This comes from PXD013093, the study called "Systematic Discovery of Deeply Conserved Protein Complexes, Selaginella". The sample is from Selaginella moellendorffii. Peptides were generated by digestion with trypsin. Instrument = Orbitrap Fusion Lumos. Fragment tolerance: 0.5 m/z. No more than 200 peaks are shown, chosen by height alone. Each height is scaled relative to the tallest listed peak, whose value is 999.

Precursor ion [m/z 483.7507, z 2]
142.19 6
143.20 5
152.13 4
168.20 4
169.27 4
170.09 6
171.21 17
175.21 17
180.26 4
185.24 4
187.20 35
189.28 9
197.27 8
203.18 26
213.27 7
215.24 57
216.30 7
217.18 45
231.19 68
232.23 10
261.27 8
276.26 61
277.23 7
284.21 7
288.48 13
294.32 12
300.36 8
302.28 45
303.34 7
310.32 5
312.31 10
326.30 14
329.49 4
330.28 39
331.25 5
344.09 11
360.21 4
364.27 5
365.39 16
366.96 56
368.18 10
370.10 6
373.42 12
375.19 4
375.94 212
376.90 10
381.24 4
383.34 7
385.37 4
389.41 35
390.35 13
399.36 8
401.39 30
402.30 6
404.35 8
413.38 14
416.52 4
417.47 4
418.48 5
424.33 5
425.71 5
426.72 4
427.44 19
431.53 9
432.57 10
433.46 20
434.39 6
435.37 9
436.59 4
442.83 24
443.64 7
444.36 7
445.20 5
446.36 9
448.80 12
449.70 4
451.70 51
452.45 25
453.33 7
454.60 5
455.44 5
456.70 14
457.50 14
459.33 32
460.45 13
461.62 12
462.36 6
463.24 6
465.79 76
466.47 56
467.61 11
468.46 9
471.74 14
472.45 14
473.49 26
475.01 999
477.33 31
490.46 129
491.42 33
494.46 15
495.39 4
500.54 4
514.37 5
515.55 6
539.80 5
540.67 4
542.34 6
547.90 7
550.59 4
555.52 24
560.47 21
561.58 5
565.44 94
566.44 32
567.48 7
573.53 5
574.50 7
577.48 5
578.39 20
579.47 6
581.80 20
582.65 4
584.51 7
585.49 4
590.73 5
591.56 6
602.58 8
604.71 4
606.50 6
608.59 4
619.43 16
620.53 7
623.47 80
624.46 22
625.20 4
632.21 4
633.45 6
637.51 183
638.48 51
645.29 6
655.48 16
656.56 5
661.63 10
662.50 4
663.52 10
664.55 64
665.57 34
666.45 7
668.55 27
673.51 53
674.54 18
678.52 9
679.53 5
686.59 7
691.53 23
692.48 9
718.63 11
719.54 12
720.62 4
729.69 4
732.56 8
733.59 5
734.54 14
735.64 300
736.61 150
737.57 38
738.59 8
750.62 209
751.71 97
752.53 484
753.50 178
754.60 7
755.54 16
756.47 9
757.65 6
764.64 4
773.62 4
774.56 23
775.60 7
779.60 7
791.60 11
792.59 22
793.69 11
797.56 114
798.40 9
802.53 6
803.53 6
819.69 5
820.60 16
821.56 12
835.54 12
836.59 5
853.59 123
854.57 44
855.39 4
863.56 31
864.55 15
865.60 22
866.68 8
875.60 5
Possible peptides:
- TDLM(ox)TITR: 80%
- TDLM(ox)TLTR: 20%
Measured neutral mass: 965.487 Da
Peaks accounted for, taking the likeliest candidate: b2 = 217.18 | y2 = 276.26 | a3 = 302.28 | b3 = 330.28 | y6^2 = 375.94 | y3 = 389.41 | y7^2 = 433.46 | b4-H2O = 459.33 | b4-H2O M+1 = 460.45 | y4-NH3 = 473.49 | parent-H2O^2 = 475.01 | b4 = 477.33 | y4 = 490.46 | y4 M+1 = 491.42 | b5-H2O = 560.47 | b5-H2O M+1 = 561.58 | y5 = 637.51 | y5 M+1 = 638.48 | b6-H2O = 673.51 | b6-H2O M+1 = 674.54 | b6 = 691.53 | b6 M+1 = 692.48 | y6 = 750.62 | y6 M+1 = 751.71 | b7-H2O = 774.56 | b7-H2O M+1 = 775.60 | b7 = 792.59 | b7 M+1 = 793.69 | y7 = 865.60 | y7 M+1 = 866.68